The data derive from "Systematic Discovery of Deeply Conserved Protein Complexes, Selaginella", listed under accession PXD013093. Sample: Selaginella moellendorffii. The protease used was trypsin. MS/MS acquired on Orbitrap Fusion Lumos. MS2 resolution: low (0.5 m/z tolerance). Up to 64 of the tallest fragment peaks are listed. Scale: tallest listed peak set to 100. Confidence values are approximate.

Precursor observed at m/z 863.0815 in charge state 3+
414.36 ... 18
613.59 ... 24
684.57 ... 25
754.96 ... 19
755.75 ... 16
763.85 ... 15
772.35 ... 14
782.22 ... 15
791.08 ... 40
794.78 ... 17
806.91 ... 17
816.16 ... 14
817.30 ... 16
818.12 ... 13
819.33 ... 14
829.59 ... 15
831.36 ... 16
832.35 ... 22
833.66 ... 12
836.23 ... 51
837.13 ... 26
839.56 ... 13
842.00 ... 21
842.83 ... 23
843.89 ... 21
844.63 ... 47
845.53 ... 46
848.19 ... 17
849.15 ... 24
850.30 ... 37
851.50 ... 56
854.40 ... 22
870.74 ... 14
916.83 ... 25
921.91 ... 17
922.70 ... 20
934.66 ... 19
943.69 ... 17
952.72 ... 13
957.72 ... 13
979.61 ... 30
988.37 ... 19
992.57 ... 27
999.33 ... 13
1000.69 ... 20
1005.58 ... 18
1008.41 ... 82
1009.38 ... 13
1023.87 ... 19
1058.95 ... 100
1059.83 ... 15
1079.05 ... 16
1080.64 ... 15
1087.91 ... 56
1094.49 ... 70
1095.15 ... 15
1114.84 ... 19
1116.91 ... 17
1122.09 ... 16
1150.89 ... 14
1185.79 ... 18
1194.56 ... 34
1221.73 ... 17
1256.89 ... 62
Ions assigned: 414.36 -> y4, 613.59 -> y6 +AQ, 684.57 -> y7 +A, 870.74 -> y9 +DA, 1114.84 -> y11 +DE, 1185.79 -> y12 +A, 1008.41 -> y20++, 1058.95 -> y21++ +T, 1094.49 -> y22++ +A, 1150.89 -> y23++ +L, 952.72 -> b19++, 988.37 -> b20++ +A, 1023.87 -> b21++ +A, 1087.91 -> b22++ +Q
Likeliest peptide: LSSLATGDGNHVSYADEDAAAQGPLK
Reliability: confident
Competing matches: none
Modifications: none; Elemental formula: C109H171N31O42; Calculated monoisotopic mass: 2586.2198 Da; Mass error: +1.1 ppm; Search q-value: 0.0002; Measured neutral mass: 2586.223 Da; Order not shown by the fragments: L1-S3, G7-Y14, D16-E17, D18-A19, G23-K26